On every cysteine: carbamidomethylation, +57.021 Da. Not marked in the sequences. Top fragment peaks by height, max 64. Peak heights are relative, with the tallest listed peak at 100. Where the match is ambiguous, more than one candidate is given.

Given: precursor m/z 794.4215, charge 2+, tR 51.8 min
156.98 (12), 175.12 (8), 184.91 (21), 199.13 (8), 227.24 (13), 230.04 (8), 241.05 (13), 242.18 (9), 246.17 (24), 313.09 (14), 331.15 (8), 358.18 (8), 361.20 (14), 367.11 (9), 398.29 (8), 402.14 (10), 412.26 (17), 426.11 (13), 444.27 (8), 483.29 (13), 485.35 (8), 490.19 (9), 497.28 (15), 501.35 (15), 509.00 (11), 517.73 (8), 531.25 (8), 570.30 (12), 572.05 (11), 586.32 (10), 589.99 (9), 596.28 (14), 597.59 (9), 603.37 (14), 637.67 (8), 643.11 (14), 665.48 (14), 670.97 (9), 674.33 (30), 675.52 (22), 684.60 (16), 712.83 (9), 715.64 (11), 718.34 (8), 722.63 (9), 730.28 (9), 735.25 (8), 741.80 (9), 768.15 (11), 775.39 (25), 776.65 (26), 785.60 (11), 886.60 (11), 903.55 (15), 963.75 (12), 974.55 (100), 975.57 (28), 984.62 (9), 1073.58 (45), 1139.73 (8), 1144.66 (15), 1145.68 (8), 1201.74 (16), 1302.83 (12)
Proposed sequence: LATTGAVAQTALEDAR (prob. 99%)
Formula: C66H114N20O25
Mass error: +1.3 ppm
Matched intensity: 46%
Bond coverage: 13 of 15
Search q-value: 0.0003
Order not fixed by the main ion series: L1-T3
Fragment matches: y1 (175.12) | y2 (246.17) | y3 (361.20) | y4 (490.19) | y5 (603.37) | y6 (674.33) | y7 (775.39) | y8 (903.55) | y9 (974.55) | y10 (1073.58) | y11 (1144.66) | y12 (1201.74) | y13 (1302.83) | b5 (444.27) | b6-H2O (497.28) | b7-H2O (596.28) | y5-NH3 or a7 (586.32) | precursor-H2O(2+) (785.60) | y9 M+1 (975.57) | y11 M+1 (1145.68)

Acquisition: The material is from Methylorubrum extorquens PA1. Enzyme used for proteolysis: trypsin. Spectra were recorded on Orbitrap Fusion using HCD fragmentation. Fragment masses are of low resolution, good to about 0.5 m/z.